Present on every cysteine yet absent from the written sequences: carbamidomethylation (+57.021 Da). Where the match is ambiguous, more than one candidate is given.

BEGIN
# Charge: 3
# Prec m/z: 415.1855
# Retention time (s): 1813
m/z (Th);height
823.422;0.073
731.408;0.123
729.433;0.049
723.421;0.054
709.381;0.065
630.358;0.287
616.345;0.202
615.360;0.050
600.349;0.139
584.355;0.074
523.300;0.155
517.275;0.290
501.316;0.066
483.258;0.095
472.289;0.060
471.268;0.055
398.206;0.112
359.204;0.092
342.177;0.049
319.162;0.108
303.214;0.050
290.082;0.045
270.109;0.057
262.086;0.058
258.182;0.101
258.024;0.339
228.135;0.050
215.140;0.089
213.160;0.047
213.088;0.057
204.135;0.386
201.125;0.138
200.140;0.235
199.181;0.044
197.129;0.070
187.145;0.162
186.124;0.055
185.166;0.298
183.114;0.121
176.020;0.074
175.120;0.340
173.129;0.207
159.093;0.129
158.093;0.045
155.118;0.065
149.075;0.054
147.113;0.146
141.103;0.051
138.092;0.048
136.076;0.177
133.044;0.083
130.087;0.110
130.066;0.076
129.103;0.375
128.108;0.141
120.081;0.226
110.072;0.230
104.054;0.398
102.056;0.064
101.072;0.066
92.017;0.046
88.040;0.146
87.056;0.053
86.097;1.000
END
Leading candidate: MCENWGYKR [99%]
Modifications: only the fixed ones
Calculated monoisotopic mass: 1242.5274 Da
Error: +5.8 ppm
Bond coverage: 5 of 8
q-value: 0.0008
Source protein: Bacterioferritin (bfr, Q1Q5F8)
Residues: 31-39
Taxon: Kuenenia stuttgartiensis
Precursor neutral mass: 1242.535 Da
Identified fragments:
* 87.06 = immonium N
* 102.06 = immonium E
* 104.05 = immonium M
* 133.04 = immonium C(cam)
* 136.08 = immonium Y
* 158.09 = y1-NH3
* 159.09 = immonium W
* 175.12 = y1
* 303.21 = y2
* 523.30 = y4
* 709.38 = y5
* 823.42 = y6

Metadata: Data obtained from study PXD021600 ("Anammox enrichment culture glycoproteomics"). Species listed for the study: Candidatus Kuenenia stuttgartensis and Candidatus Brocadia sapporoensis. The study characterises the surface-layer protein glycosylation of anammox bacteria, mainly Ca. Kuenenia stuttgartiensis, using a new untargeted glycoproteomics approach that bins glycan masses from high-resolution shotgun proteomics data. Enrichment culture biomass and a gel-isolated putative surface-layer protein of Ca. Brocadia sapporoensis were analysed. Digestion of the proteins employed trypsin. MS instrument: Q Exactive | fragmentation: HCD.